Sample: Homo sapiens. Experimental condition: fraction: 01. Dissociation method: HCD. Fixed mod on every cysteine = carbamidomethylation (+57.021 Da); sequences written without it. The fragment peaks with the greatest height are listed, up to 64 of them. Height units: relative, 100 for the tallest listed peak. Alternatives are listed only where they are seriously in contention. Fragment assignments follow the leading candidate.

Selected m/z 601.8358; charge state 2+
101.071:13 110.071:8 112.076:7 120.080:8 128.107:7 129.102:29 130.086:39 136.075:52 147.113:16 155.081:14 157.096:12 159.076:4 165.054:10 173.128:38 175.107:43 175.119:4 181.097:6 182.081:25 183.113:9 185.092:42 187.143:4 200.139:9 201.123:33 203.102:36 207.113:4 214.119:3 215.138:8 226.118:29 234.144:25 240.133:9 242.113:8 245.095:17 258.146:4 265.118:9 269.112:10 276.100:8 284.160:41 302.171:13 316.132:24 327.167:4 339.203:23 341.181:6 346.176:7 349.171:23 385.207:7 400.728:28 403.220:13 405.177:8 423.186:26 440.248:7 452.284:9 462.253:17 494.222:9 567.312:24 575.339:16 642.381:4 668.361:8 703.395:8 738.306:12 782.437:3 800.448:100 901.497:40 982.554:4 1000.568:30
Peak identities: 147.113 [y1]; 234.144 [y2]; 349.171 [y3]; 462.253 [y4]; 575.339 [y5]; 703.395 [y6]; 800.448 [y7]; 400.728 [y7^2+]; 901.497 [y8]; 1000.568 [y9]; 203.102 [b2]; 302.171 [b3]; 403.220 [b4]; 129.102 [y1-18]; 130.086 [y1-17]; 782.437 [y7-18]; 982.554 [y9-18]; 185.092 [b2-18]; 284.160 [b3-18]; 385.207 [b4-18]; 175.107 [a2]; 173.128 [int TV-28]; 183.113 [int TV-18]; 201.123 [int TV]; 226.118 [int PQ]; 327.167 [int TPQ]; 339.203 [int PQI]; 440.248 [int TPQI]; 452.284 [int PQII]; 567.312 [int PQIIN[+0.9840]]; 101.071 [immonium Q]
Assignment: TTVTPQIIN[+0.9840]SK (very strong, 99%)
Modified residues: deamidation on N9
Theoretical neutral mass: 1201.6554 Da
Precursor mass error: +1.4 ppm
Explained intensity: 68%
Bond coverage: 9 of 10
Protein: Alpha-actinin-4 (ACTN4, O43707)
Protein positions: 612-622
Protein's organism: Homo sapiens
Order not shown by the fragments: none